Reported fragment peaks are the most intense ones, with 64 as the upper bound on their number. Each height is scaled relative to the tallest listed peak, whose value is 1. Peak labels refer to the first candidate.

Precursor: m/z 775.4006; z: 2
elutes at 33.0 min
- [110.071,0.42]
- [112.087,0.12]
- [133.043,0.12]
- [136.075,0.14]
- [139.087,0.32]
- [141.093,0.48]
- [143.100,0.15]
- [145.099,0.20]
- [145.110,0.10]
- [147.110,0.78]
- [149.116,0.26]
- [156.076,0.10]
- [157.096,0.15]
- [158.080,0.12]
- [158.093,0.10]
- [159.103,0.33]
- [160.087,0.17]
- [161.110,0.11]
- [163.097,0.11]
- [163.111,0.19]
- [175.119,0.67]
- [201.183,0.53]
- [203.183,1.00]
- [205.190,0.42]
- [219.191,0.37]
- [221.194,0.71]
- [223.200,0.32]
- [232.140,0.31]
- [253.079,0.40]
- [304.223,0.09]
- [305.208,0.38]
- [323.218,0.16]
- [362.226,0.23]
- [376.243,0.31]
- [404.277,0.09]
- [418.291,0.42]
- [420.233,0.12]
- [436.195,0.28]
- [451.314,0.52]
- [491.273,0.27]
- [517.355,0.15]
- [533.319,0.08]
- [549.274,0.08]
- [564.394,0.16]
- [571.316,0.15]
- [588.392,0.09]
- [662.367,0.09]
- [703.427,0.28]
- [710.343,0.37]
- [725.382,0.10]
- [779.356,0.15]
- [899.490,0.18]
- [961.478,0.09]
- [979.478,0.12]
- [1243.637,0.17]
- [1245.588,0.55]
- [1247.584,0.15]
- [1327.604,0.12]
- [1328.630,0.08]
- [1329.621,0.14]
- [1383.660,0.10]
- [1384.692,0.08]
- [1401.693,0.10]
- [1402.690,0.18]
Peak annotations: y1 +R at 175.12; y2 +G at 232.14; y5 +PLE at 571.32; y9 at 899.49; b5 at 779.36; b7 +LS at 979.48; y1-NH3 at 158.09; b7-H2O at 961.48; imm. R-NH3 at 112.09; imm. C(cam) at 133.04; intact tag at 305.21
Likeliest peptide: (itraq8)-GC(cam)EGALSPLEGR - 90%
Modified residues: an iTRAQ 8-plex tag on the N-terminus and carbamidomethylation on C2
Monoisotopic mass: 1548.7873 Da
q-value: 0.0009
Measured neutral mass: 1548.787 Da

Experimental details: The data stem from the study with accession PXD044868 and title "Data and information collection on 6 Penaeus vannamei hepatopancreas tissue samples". The material is from Penaeus vannamei. Shrimp (Penaeus vannamei) were injected with dsRNA against interferon regulatory factor (PvIRF) or control EGFP dsRNA, then infected with white spot syndrome virus 12 h later. Hepatopancreas was collected 12 h after infection, pooled into three subgroups per group, and profiled by iTRAQ quantitative proteomics. Conditions of this sample: material: hepatopancreas; treatment: white spot syndrome virus infection; time: 12 h post infection. The protease here was trypsin. Tandem mass spectra were obtained on Q Exactive HF.